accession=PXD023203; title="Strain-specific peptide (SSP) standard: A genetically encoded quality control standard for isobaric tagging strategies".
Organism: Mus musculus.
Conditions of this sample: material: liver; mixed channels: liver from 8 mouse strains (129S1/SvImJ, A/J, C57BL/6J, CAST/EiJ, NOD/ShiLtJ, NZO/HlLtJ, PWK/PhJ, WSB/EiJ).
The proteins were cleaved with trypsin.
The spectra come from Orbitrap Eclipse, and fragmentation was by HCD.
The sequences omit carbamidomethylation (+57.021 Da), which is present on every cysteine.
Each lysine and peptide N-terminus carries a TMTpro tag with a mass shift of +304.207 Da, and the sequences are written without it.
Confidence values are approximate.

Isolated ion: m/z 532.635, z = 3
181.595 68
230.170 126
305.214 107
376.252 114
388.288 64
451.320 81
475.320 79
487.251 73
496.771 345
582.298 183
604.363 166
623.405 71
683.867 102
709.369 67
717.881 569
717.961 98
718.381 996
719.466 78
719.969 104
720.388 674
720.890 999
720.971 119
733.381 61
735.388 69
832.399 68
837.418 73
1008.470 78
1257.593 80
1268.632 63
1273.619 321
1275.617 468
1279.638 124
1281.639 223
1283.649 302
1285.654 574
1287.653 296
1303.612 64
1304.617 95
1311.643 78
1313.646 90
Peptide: AVEAFETAK and a sodium ion in place of a proton (+21.982 Da), position not fixed by the fragments, probability 40%
Neutral mass: 1594.883 Da
Annotated peaks: {"305.21": "whole tag", "376.25": "b1", "451.32": "y1", "475.32": "b2", "496.77": "y6^2", "604.36": "b3", "623.41": "y3"}